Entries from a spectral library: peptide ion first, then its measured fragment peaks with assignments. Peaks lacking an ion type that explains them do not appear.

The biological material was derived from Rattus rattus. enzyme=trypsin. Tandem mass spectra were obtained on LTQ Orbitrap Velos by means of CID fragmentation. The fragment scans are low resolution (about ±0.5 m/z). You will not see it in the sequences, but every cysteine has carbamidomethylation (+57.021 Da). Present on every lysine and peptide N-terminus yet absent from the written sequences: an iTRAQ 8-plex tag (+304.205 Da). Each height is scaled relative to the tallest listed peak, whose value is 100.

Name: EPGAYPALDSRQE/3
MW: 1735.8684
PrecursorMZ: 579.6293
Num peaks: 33
276.18 2 y2
374.46 2 y6^2
432.33 5 y3
434.37 16 b1
435.44 3 b1+i
458.44 100 y8^2
460.43 9 b6^2
495.91 15 b7^2
519.29 11 y4
520.30 2 y4+i
531.36 3 b2
539.76 12 y9^2
552.36 6 b8^2
588.38 3 b3
617.30 2 y5-NH3
634.34 28 y5
635.30 7 y5+i
652.56 7 y12^2
659.46 41 b4
660.42 7 b4+i
731.65 23 b11^2
747.41 13 y6
748.41 4 y6+i
795.66 22 b12^2
818.47 5 y7
819.48 2 y7+i
822.52 58 b5
823.47 18 b5+i
898.50 3 y8-NH3
915.49 24 y8
916.51 9 y8+i
990.55 11 b7
991.52 4 b7+i
Confidence in the match: confident, 99%

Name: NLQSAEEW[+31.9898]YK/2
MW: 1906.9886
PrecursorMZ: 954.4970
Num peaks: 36
419.35 80 b1
420.35 17 b1+i
451.37 45 y1
504.37 28 a2
532.38 60 b2
533.43 17 b2+i
614.44 24 y2
660.50 100 b3
661.50 21 b3+i
729.51 20 b4-H2O
747.53 33 b4
800.56 25 b5-H2O
815.52 34 y3-NH3
818.42 52 b5
819.52 16 b5+i
832.55 37 y3
919.64 18 a6
961.63 22 y4
1076.62 54 b7
1077.63 28 b7+i
1090.60 35 y5
1091.56 18 y5+i
1161.64 41 y6
1162.63 21 y6+i
1248.65 81 y7
1249.65 47 y7+i
1294.60 25 b8
1295.65 20 b8+i
1359.67 31 y8-NH3
1360.69 22 y8-NH3+i
1376.65 27 y8
1377.66 20 y8+i
1457.72 40 b9
1458.69 23 b9+i
1489.74 40 y9
1490.77 29 y9+i
Confidence in the match: fairly confident, 90%